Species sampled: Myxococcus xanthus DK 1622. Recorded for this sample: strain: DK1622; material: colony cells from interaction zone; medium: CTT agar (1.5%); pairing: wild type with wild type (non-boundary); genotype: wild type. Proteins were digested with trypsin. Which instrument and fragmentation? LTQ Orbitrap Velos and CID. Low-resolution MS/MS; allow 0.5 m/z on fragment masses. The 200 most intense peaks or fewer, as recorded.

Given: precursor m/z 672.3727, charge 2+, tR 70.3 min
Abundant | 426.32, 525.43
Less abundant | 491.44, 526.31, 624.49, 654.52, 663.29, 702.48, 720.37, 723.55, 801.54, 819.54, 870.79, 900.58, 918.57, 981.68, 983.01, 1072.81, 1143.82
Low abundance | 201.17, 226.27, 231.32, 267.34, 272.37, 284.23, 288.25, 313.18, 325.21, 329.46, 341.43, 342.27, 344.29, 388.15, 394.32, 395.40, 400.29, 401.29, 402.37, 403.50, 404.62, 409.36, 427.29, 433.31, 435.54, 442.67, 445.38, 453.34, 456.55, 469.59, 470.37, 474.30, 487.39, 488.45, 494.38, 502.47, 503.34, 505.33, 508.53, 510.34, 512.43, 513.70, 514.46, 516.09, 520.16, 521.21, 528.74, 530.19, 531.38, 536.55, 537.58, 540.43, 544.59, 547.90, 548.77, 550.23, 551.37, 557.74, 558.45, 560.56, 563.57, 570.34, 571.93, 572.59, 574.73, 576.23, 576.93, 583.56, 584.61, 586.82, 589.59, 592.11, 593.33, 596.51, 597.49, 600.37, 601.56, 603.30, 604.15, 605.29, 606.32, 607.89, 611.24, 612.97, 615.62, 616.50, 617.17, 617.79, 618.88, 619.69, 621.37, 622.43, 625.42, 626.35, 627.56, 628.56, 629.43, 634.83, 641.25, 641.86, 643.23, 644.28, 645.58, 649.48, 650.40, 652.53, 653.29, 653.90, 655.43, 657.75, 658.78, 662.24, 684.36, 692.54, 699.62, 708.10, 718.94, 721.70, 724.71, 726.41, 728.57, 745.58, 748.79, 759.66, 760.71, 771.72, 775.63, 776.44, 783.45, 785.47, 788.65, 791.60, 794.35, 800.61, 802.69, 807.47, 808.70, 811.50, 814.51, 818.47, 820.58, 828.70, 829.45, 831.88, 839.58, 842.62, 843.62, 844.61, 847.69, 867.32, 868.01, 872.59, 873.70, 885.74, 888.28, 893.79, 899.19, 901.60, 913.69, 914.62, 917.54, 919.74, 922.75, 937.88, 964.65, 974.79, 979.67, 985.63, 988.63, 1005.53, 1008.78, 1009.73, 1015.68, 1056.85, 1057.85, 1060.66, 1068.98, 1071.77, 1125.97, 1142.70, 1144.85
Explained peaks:
409.36  y4-NH3
426.32  y4
427.29  y4 isotope
474.30  b5
525.43  y5
526.31  y5 isotope
603.30  b6-H2O
604.15  b6-H2O isotope
621.37  b6
624.49  y6
625.42  y6 isotope
663.29  parent-H2O²⁺
702.48  b7-H2O
720.37  b7
723.55  y7
724.71  y7 isotope
801.54  b8-H2O
802.69  b8-H2O isotope
819.54  b8
820.58  b8 isotope
870.79  y8
900.58  b9-H2O
901.60  b9-H2O isotope
918.57  b9
919.74  b9 isotope
985.63  y9
1072.81  y10 or b11
1143.82  y11
1144.85  y11 isotope
Best hit: TVASDFVVVPGPR 0.99
PTMs: none | Molecular formula: C61H98N16O18 | Theoretical neutral mass: 1342.7245 Da | Precursor error: +4.7 ppm | Intensity explained: 51% | Cleavages seen: 7 of 12 | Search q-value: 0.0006 | Taxon: Myxococcus xanthus | Peptide ends: one end was not made by the enzyme | Stretches of unproven order: T1-V2, A3-S4, P10-R13